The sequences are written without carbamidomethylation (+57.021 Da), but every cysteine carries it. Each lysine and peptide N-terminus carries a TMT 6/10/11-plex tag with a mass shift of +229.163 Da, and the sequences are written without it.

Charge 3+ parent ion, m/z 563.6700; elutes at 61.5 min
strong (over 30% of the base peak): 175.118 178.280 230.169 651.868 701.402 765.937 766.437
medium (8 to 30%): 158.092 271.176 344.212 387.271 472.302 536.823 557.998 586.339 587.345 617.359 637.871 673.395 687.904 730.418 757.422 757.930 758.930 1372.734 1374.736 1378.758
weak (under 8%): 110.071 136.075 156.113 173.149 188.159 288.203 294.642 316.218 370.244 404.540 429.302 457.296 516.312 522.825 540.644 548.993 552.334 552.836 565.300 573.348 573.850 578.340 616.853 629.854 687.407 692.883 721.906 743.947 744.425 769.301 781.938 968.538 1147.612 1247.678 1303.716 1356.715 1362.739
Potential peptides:
  NLEKETEVLR (prob. 99%)
Molecular formula: C68[13C]8H131N17[15N]2O23; Calculated monoisotopic mass: 1687.9874 Da; Precursor error: +0.4 ppm; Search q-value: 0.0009; Source protein: Apolipoprotein A-I (APOA1, P02648); Residues: 97-106; Precursor neutral mass: 1687.988 Da; Peptide ends: one end was not made by the enzyme; Order taken from the database: none
Peak assignments: y1 +R (175.118) | y2 +L (288.203) | y3 +V (387.271) | y4 +E (516.312) | y5 +T (617.359) | y7++ +KE (552.334) | y8++ +E (616.853) | y9++ +L (673.395) | b1 +N (344.212) | b2 +L (457.296) | b3 +E (586.339) | b4++ +K (472.302) | b5++ +E (536.823) | b6++ +T (587.345) | b7++ +E (651.868) | b8++ +V (701.402) | y1-NH3 (158.092) | y2-NH3 (271.176) | y3-NH3 (370.244) | b6-H2O++ (578.340) | b8-NH3++ (692.883) | a1 (316.218) | a2 (429.302) | precursor-NH3+++ (557.998) | intact tag (230.169) | y7++ M+1 (552.836)

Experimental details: The study covers Canis lupus familiaris and Angiostrongylus vasorum. Sample details: material: plasma (citrate); health: healthy; tmt channels: Angiostrongylus vasorum ESP-treated and PBS control, 5 dogs each; extract: post-polymer N-terminal peptides (TAILS). Cleavage enzyme: trypsin. Acquisition: HCD on Orbitrap Fusion Lumos.